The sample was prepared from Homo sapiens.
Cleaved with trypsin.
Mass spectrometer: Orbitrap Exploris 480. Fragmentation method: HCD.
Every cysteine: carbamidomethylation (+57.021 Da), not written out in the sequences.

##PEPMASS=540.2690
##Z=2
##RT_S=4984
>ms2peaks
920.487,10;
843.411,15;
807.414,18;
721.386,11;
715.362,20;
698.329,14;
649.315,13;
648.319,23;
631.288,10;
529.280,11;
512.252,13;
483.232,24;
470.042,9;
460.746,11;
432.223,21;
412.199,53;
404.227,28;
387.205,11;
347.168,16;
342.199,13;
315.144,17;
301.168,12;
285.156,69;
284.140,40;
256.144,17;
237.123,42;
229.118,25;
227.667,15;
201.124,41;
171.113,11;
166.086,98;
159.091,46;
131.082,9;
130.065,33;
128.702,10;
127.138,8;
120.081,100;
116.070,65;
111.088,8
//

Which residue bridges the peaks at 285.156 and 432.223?
Gap 147.067: phenylalanine (F), residue mass 147.068.

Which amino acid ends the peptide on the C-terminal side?
F (phenylalanine).

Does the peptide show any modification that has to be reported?
No, there is none to report.

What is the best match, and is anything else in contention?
{"LGNFPWQAF": "99%"}

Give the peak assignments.
ion	m/z
y1	166.09
y2	237.12
y5	648.32
b2	171.11
b3	285.16
b4	432.22
b5	529.28
b6	715.36
b7	843.41
y3-H2O	347.17
y5-NH3	631.29
b5-NH3	512.25
b6-NH3	698.33
a4	404.23
int. PW-CO	256.14
int. PW	284.14
int. WQ	315.14
int. PWQ	412.20
int. PWQA	483.23
F immonium	120.08
W immonium	159.09